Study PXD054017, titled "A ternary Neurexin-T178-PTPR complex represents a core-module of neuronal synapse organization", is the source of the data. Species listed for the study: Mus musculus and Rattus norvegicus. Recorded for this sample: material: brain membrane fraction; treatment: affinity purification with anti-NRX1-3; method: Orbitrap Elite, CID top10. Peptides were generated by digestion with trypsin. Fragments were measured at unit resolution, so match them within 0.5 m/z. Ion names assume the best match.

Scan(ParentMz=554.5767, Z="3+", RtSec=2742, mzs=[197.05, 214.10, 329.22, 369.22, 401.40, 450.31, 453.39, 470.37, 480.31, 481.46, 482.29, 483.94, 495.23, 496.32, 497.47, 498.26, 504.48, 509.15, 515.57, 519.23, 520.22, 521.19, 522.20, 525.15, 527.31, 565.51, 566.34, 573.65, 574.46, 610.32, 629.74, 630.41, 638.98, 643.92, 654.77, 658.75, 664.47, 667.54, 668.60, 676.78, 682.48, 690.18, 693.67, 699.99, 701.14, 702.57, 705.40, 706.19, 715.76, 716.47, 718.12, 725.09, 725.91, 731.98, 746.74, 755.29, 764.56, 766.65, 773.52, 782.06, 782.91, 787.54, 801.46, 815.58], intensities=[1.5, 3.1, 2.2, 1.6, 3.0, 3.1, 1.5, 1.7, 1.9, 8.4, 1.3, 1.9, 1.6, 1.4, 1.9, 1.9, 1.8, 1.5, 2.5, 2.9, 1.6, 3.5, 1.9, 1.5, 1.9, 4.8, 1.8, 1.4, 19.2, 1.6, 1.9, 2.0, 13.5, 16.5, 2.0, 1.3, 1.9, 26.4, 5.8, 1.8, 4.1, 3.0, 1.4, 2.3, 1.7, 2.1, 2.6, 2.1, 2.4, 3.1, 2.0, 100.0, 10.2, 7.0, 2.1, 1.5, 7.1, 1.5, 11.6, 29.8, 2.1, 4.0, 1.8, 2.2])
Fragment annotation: 214.10: b_2, 329.22: b_3, 401.40: y_6^2+, 450.31: y_3, 481.46: y_7^2+, 574.46: y_8^2+, 638.98: y_9^2+, 667.54: y_10^2+, 725.09: y_11^2+, 782.06: y_12^2+
Top candidate: VNDGEWC[Carbamidomethyl]HVDFQR
Estimated probability: 0.99
Mods: carbamidomethylation on C7
Molecular formula: C71H100N22O23S
Calculated mass: 1660.7052 Da
Share of listed intensity explained: 57%
Bond coverage: 8 of 12
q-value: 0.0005